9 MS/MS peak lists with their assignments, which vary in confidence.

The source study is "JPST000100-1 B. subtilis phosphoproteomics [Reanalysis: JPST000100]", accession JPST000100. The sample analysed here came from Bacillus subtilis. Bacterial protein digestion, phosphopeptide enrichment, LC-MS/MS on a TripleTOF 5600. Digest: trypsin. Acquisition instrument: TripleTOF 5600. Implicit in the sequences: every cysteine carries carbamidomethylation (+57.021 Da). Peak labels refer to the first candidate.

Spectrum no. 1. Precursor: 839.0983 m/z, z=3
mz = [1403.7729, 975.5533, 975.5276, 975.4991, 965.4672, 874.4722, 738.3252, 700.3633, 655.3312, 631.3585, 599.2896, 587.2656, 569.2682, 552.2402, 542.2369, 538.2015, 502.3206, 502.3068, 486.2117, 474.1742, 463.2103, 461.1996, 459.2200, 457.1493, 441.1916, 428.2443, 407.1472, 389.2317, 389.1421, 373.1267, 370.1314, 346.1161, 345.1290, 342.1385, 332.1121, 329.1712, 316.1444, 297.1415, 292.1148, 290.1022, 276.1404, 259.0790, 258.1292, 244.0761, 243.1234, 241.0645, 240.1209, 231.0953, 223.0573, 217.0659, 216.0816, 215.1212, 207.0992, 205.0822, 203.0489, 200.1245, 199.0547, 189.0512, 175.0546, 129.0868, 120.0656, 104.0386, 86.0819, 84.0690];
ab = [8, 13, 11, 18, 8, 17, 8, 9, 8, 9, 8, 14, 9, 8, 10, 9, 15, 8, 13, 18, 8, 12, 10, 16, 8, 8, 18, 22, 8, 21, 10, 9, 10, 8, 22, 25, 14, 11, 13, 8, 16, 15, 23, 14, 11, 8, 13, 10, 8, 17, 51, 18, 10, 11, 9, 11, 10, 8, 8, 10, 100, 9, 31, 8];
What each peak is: 389.23: y3 +LEK | 502.32: y4 +L | 631.36: y5 +E | 975.50: y8 +TNE | 538.20: b5 | 738.33: b7 +VT | 389.14: b4-18
Peptide candidates:
* DSFGMVTNLFTDVITNEELLEK | 0.90

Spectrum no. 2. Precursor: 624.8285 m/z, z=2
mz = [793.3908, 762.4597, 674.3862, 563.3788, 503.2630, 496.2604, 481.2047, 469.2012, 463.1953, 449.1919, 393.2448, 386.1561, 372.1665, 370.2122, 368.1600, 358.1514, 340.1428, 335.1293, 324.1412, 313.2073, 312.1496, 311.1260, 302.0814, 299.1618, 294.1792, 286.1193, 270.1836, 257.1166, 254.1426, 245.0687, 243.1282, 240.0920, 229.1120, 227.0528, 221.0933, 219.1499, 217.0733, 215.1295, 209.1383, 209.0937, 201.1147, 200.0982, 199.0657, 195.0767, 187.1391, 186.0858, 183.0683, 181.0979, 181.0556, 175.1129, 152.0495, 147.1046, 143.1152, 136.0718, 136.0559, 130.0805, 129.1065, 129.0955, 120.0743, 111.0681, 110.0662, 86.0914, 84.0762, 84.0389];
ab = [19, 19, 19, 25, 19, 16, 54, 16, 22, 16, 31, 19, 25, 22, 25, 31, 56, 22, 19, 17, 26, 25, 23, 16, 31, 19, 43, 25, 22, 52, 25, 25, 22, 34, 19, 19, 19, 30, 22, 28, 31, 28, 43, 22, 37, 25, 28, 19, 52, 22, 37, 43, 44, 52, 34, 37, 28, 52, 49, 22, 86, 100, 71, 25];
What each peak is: 294.18: y2 +FK | 393.24: y3 +V | 762.46: y7 | 674.39: y6-17 | 469.20: b4-18
Peptide candidates:
* EDLEAQGIVFK | 0.90

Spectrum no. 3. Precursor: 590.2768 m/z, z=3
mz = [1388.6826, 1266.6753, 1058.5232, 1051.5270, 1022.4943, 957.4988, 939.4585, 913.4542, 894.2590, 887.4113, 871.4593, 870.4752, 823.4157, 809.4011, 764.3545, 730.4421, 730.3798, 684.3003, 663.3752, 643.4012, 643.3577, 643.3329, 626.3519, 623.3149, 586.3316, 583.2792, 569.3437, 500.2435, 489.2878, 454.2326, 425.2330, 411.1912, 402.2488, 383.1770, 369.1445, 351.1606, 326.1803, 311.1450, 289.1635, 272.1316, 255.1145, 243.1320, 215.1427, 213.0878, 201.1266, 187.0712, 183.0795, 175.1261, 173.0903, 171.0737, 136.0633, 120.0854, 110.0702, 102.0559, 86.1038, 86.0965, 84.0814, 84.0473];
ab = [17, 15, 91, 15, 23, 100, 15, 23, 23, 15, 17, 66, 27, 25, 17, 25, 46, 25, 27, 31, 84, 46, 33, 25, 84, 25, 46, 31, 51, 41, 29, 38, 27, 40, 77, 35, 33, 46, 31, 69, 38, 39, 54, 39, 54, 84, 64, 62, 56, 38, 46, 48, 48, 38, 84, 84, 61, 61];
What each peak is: 289.16: y2 +NR | 402.25: y3 +I | 489.29: y4 +S | 586.33: y5 +P | 643.36: y6 +G | 730.38: y7 +S | 500.24: b5 | 272.13: y2-17 | 957.50: y10-98 | 1058.52: y11-98 | 183.08: b2-18 | 369.14: b4-18 | 102.06: a1 | 173.09: a2 | 86.10: imm. L/I
Peptide candidates:
* EAEGLLTS(+79.97)GTSGPSINR | 0.50
* EAEGLLT(+79.97)SGTSGPSINR | 0.25
* EAEGLLTSGT(+79.97)SGPSINR | 0.10
Same sequence; the site is what is uncertain.

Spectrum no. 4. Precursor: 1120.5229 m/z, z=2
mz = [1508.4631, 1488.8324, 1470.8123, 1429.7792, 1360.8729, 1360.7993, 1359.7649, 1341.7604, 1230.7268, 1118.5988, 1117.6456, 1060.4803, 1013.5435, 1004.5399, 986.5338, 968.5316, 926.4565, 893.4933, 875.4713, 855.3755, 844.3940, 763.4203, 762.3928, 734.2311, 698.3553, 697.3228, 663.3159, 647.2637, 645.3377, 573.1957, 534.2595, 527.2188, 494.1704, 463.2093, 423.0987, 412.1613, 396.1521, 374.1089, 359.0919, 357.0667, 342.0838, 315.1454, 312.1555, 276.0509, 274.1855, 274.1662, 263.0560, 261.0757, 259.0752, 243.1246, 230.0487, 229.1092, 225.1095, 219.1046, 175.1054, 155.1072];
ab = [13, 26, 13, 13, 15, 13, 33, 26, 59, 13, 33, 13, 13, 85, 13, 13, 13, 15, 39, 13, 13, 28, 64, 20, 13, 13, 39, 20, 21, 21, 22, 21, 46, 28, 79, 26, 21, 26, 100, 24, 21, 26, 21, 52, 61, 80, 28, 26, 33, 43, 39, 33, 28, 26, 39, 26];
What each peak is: 274.19: y2 +VR | 663.32: y5 +EME | 762.39: y6 +V | 875.47: y7 +L | 423.10: b3 +CDM(+15.99) | 573.20: b5-64
Peptide candidates:
* CDM(+15.99)VDDEELLELVEMEVR | 0.90

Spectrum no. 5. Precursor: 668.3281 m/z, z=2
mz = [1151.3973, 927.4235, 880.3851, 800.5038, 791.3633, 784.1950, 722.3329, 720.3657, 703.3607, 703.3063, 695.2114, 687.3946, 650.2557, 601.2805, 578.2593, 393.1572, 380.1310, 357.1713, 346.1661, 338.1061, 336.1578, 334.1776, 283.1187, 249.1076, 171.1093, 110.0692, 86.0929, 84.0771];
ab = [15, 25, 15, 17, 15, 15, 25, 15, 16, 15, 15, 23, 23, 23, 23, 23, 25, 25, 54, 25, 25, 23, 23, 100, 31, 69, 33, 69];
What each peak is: 249.11: y2 +TE | 346.17: y3 +P | 578.26: b5 | 334.18: internal YGL
Peptide candidates:
* NDGKYGLIEPTE | 0.90

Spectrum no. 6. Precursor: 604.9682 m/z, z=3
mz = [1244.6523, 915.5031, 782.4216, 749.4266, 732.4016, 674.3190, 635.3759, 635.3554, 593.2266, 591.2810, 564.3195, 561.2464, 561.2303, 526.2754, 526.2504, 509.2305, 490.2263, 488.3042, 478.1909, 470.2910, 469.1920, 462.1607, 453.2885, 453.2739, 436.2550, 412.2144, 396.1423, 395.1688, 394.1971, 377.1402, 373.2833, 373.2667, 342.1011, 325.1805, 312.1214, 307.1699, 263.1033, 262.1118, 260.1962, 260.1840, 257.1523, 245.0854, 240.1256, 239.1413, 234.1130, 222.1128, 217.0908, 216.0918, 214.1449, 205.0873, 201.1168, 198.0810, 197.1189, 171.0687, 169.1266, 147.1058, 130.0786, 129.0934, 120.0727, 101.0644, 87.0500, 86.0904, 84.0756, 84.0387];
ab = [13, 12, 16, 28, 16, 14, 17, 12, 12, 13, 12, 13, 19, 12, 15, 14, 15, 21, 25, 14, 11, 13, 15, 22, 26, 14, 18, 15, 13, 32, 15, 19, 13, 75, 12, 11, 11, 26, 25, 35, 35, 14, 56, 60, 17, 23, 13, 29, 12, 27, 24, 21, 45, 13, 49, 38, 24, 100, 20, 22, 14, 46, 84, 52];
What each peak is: 260.20: y2 +LK | 373.28: y3 +I | 488.30: y4 +D | 635.38: y5 +F | 749.43: y6 +N | 453.29: b4 | 782.42: b7 +QSN | 470.29: y4-18 | 732.40: y6-17 | 436.26: b4-17 | 564.32: b5-17
Peptide candidates:
* KQPVQSNT(+79.97)TNFDILK | 0.70
* KQPVQSNTT(+79.97)NFDILK | 0.20
Same sequence; the site is what is uncertain.

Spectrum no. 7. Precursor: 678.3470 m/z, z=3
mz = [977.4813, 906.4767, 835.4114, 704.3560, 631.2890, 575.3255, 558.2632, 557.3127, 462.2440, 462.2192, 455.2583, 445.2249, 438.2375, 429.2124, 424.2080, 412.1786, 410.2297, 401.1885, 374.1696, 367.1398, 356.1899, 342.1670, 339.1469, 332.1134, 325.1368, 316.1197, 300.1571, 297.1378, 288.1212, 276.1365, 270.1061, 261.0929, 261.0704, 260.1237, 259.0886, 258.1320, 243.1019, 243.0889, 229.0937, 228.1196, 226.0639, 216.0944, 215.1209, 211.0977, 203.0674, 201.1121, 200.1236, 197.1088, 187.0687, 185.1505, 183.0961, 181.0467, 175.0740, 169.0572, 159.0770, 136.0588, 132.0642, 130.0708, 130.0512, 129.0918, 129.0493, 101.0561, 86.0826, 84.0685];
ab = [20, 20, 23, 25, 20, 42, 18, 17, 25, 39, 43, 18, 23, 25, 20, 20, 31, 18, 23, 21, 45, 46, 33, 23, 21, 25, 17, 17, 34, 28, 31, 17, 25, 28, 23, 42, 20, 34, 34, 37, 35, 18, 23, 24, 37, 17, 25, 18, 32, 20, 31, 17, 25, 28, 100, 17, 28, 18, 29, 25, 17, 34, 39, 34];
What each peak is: 575.33: y4 | 704.36: y5 +E | 835.41: y6 +M | 977.48: y8 +AA | 356.19: b3 +INQ | 455.26: b4 +V | 557.31: y4-18 | 438.24: b4-17
Peptide candidates:
* INQVVTWSQAAMEIWEK | 0.90

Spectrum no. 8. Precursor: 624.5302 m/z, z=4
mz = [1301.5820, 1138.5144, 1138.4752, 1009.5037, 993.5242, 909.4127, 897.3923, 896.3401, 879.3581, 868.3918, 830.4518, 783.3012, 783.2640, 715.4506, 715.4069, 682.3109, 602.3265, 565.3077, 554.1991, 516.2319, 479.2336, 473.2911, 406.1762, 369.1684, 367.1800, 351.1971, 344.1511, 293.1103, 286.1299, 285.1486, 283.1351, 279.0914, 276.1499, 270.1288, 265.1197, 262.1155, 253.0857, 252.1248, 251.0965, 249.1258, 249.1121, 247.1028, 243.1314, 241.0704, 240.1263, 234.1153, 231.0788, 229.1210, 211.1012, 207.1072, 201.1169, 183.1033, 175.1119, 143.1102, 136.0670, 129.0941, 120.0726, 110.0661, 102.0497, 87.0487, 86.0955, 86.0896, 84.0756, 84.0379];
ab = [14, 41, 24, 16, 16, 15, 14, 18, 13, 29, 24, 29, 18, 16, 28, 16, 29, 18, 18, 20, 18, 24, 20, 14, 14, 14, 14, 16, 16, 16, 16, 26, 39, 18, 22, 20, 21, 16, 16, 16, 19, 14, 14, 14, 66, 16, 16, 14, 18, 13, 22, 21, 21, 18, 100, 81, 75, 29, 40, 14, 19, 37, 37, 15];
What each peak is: 276.15: y2 +KE | 783.26: b6 | 896.34: b7 +L | 1138.48: b9 +LE | 516.23: y4-18 | 86.10: imm. L/I
Peptide candidates:
* NDDWDHLLEYEVDAVFEEKE | 0.60

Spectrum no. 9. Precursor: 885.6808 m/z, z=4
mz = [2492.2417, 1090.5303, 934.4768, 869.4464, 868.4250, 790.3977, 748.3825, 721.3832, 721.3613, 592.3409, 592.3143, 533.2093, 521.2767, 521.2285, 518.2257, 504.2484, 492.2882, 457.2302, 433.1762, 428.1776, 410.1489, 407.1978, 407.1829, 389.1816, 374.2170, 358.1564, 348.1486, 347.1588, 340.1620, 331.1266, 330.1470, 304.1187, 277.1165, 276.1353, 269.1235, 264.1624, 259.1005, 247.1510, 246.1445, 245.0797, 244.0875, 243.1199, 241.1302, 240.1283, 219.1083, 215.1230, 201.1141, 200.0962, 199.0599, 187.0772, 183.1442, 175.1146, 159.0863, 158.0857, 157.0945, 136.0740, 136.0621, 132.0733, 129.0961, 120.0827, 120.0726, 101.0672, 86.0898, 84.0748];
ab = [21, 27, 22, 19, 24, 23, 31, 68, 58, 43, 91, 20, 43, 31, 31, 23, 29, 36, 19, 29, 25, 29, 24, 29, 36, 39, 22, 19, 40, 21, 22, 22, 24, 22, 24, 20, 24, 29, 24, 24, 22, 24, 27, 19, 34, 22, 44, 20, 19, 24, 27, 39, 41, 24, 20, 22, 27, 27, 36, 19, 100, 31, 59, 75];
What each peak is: 374.22: y3 +QAR | 521.28: y4 +F | 592.31: y5 +A | 721.36: y6 +E | 868.43: y7 +F | 407.20: b3 +KYD | 748.38: b6 +IEV | 934.48: b7 +W | 504.25: y4-17 | 389.18: b3-18 | 358.16: internal DIE | 428.18: internal PSQD | 457.23: internal DIEV | 120.08: imm. F | 136.07: imm. Y
Peptide candidates:
* KYDIEVWIPSQDTYREISSCSNFEAFQAR | 0.90